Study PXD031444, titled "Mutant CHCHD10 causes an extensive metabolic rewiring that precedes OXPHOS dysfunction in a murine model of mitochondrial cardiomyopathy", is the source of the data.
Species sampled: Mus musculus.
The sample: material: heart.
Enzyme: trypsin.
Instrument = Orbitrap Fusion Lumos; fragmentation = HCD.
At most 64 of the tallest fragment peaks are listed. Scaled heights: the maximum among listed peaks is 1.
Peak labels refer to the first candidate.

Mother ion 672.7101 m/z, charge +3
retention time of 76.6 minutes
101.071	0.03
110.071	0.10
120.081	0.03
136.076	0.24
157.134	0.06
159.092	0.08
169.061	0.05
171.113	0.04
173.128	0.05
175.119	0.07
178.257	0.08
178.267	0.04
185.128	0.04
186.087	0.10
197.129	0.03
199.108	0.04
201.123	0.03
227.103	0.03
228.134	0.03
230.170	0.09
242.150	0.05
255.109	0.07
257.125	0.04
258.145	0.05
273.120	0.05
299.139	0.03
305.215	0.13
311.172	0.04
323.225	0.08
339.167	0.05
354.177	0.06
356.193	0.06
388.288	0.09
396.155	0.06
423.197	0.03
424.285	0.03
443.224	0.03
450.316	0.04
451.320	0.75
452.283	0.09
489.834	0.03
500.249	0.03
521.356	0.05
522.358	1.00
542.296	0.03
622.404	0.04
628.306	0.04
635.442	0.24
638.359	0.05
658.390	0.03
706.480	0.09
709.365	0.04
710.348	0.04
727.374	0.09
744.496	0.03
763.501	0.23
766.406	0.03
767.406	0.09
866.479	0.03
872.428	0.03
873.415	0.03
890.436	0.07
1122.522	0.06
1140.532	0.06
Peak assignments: y1+ (451.320) | y2+ (522.358) | y3+ (635.442) | y4+ (706.480) | y5+ (763.501) | b2+ (186.087) | b3+ (273.120) | b5+ (500.249) | b6+ (628.306) | b7+ (727.374) | b8+ (890.436) | b10+ (1140.532) | b2-NH3+ (169.061) | b3-H2O+ (255.109) | b4-H2O+ (354.177) | b7-H2O+ (709.365) | b7-NH3+ (710.348) | b8-H2O+ (872.428) | b8-NH3+ (873.415) | b10-H2O+ (1122.522) | internal-AL-CO (157.134) | internal-IG (171.113) | internal-SI-CO (173.128) | internal-AL (185.128) | internal-SI (201.123) | internal-VQ (228.134) | internal-IGA (242.150) | internal-QQ (257.125) | internal-SIG (258.145) | internal-VQQ (356.193) | internal-QSVQ (443.224) | Q immonium (101.071) | Y immonium (136.076) | whole tag (305.215)
Suggested sequence: GQSVQQVYYSIGALAK(tmtpro) (prob. 0.99)
PTMs: a TMTpro tag on K16
Chemical formula: C85[13C]7H147N21[15N]2O27
Monoisotopic mass: 2015.1012 Da
Precursor error: +3.6 ppm
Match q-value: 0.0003